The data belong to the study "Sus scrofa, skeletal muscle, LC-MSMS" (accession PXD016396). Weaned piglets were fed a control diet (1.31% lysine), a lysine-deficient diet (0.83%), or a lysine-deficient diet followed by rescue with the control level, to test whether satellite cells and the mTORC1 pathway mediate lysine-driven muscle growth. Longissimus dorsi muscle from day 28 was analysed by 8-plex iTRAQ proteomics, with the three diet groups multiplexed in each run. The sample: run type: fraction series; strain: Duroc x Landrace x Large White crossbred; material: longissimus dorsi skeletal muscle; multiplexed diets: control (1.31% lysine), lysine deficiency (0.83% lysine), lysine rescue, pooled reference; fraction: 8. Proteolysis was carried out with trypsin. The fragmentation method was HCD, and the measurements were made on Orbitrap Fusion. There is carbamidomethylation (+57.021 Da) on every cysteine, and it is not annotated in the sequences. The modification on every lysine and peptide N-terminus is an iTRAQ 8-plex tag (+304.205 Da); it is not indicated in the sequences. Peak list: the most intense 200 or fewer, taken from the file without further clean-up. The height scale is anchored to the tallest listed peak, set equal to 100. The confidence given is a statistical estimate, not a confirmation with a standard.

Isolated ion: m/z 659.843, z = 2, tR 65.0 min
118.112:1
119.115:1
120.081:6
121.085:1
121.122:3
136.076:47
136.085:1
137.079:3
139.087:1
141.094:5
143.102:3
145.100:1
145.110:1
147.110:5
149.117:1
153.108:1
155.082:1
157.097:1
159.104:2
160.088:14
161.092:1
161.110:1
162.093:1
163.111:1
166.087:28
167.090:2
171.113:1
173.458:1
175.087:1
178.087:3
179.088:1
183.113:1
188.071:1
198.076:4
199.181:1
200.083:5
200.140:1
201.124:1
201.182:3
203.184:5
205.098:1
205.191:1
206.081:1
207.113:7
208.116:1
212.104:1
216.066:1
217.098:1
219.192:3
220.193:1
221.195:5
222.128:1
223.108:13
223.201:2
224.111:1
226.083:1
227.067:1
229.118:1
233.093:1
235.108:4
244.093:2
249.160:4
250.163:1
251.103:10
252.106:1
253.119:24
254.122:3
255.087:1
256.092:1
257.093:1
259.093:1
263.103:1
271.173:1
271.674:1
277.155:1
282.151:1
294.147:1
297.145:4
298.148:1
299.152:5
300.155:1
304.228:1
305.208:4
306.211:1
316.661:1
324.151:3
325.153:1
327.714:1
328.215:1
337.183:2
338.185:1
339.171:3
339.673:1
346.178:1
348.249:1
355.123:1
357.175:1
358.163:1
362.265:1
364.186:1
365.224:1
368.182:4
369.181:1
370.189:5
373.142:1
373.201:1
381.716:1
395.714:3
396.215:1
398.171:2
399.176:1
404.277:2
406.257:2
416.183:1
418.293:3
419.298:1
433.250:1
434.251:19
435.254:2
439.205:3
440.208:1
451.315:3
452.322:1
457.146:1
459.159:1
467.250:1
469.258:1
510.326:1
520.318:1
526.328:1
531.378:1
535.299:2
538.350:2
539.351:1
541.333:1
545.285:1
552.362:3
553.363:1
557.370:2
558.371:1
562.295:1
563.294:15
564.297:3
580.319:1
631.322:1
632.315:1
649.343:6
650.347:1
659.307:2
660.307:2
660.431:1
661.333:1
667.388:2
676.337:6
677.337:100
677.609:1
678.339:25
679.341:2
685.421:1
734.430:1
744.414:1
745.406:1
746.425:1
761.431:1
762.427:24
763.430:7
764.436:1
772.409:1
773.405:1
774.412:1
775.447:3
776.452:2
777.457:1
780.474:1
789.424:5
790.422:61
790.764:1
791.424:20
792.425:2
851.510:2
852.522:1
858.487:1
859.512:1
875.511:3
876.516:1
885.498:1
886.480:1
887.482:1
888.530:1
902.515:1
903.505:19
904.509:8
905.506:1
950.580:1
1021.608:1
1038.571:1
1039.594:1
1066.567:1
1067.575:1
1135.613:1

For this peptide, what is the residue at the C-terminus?
Residue: phenylalanine (F).

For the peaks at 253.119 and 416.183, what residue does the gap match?
Subtraction gives 163.064, which matches the residue mass of tyrosine (Y) (163.063).

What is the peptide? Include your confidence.
* EENIIYSF - 0.99

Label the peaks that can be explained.
reporter ion 118.112 | reporter ion 119.115 | reporter ion 121.122 | immonium Y 136.076 | immonium Y 13C 137.079 | y1 166.087 | y1 13C 167.090 | int. YS-CO 223.108 | int. YS-CO 13C 224.111 | int. EN-H2O 226.083 | int. YS-H2O 233.093 | y2-H2O 235.108 | int. EN 244.093 | int. IY-CO 249.160 | int. IY-CO 13C 250.163 | int. YS 251.103 | int. YS 13C 252.106 | y2 253.119 | y2 13C 254.122 | int. IY 277.155 | int. IYS-H2O 346.178 | int. ENI 357.175 | int. IYS 364.186 | y3-H2O 398.171 | y3-H2O 13C 399.176 | a1 406.257 | y3 416.183 | b1 434.251 | b1 13C 435.254 | a2 535.299 | b2-H2O 545.285 | b2 563.294 | b2 13C 564.297 | a3 649.343 | a3 13C 650.347 | b3 677.337 | b3 13C 678.339 | b3 13C2 679.341 | a4 762.427 | a4 13C 763.430 | a4 13C2 764.436 | b4-H2O 772.409 | b4-H2O 13C 773.405 | b4-H2O 13C2 774.412 | b4 790.422 | b4 13C 791.424 | b4 13C2 792.425 | a5 875.511 | a5 13C 876.516 | b5-H2O 885.498 | b5-NH3 886.480 | b5-NH3 13C 887.482 | b5 903.505 | b5 13C 904.509 | b5 13C2 905.506 | a6 1038.571 | b6 1066.567 | b6 13C 1067.575

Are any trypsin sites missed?
Missed sites: 0.